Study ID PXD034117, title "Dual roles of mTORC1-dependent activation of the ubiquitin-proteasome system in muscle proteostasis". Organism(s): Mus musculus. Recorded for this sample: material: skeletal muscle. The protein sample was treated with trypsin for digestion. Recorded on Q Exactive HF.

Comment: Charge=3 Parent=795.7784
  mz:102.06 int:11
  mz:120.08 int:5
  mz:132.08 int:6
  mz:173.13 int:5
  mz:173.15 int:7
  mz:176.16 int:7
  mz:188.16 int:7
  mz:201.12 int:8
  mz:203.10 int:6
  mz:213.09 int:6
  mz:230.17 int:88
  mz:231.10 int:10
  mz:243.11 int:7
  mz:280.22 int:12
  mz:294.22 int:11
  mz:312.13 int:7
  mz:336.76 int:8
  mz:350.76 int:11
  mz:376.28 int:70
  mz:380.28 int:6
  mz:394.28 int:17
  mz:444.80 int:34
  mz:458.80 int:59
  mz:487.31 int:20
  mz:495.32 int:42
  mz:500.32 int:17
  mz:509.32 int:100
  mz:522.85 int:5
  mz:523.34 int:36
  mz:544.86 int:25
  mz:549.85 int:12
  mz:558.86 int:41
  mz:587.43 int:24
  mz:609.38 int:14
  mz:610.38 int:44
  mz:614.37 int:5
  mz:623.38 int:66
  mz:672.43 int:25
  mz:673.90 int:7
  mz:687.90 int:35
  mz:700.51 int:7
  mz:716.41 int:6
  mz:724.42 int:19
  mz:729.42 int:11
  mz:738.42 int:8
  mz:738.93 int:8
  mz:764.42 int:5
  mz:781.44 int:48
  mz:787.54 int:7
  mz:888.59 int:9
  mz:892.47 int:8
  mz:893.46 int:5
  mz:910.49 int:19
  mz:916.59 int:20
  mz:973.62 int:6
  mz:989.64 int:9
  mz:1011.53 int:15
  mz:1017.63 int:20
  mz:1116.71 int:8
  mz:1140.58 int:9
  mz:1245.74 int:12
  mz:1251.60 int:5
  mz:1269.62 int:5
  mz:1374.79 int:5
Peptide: [TMT6plex]-K[TMT6plex]LSETVEETEGNSFK[TMT6plex] (confidence 99%)
Chemical formula: C96[13C]12H176N21[15N]3O35
Mass error: +3.8 ppm
Bond coverage: 14 of 14
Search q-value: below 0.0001
Protein: Titin (Ttn, A2ASS6)
Position in protein: 9142-9156
Measured neutral mass: 2384.313 Da
Interpreted peaks:
* 102.06 = imm E
* 120.08 = imm F
* 173.13 = int. LS-28
* 201.12 = int. LS
* 203.10 = int. ET-28
* 213.09 = int. ET-18
* 230.17 = cleaved tag
* 231.10 = int. ET
* 294.22 = b1^2
* 350.76 = b2^2
* 376.28 = y1
* 394.28 = b3^2
* 458.80 = b4^2
* 500.32 = b5-18^2
* 509.32 = b5^2
* 523.34 = y2
* 549.85 = b6-18^2
* 558.86 = b6^2
* 587.43 = b1
* 610.38 = y3
* 614.37 = b7-18^2
* 623.38 = b7^2
* 687.90 = b8^2
* 700.51 = b2
* 724.42 = y4
* 729.42 = b9-18^2
* 738.42 = b9^2
* 738.93 = b9^2 13C
* 764.42 = y5-17
* 781.44 = y5
* 787.54 = b3
* 888.59 = a4
* 892.47 = y6-18
* 893.46 = y6-17
* 910.49 = y6
* 916.59 = b4
* 989.64 = a5
* 1011.53 = y7
* 1017.63 = b5
* 1116.71 = b6
* 1140.58 = y8
* 1245.74 = b7
* 1251.60 = y9-18
* 1269.62 = y9
* 1374.79 = b8